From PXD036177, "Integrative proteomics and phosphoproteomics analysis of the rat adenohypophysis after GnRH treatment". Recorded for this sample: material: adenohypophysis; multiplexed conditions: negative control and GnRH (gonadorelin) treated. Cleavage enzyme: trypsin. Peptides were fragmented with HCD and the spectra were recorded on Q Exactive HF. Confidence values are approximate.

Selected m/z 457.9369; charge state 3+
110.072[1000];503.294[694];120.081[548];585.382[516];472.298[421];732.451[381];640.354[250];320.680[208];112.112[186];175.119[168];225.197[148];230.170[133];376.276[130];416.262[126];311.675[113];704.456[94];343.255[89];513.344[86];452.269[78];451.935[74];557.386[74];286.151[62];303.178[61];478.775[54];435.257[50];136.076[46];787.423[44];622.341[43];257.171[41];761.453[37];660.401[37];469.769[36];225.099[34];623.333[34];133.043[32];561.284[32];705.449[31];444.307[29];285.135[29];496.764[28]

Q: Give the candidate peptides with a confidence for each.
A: {"[TMT6plex]-LELFHSIQR": "99%"}

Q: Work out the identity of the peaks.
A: y1 +R (175.119), y2 +Q (303.178), y3 +I (416.262), y4 +S (503.294), y5 +H (640.354), y5 2+ (320.680), y6 +F (787.423), b1 +[TMT6plex]-L (343.255), b2 +E (472.298), b3 +L (585.382), b4 +F (732.451), b5 2+ +H (435.257), b6 2+ +S (478.775), y2-NH3 (286.151), y5-H2O (622.341), y5-NH3 (623.333), y5-H2O 2+ (311.675), b6-H2O 2+ (469.769), a2 (444.307), a3 (557.386), a4 (704.456), p-H2O 3+ (451.935), HS internal (225.099), FH internal (285.135), immonium H (110.072), immonium F (120.081), intact tag (230.170), p-H2O 3+ iso1 (452.269)

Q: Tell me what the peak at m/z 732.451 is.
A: The peak at m/z 732.451 is the ion b4, which here means the first 4 residues (LELF), charge 1+.

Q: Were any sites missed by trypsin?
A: It has none.

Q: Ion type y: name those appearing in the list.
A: y1, y2, y3, y4, y5 and y6.

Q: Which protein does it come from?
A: Islet cell autoantigen 1 (Ica1, Q63054), residues 59 to 67.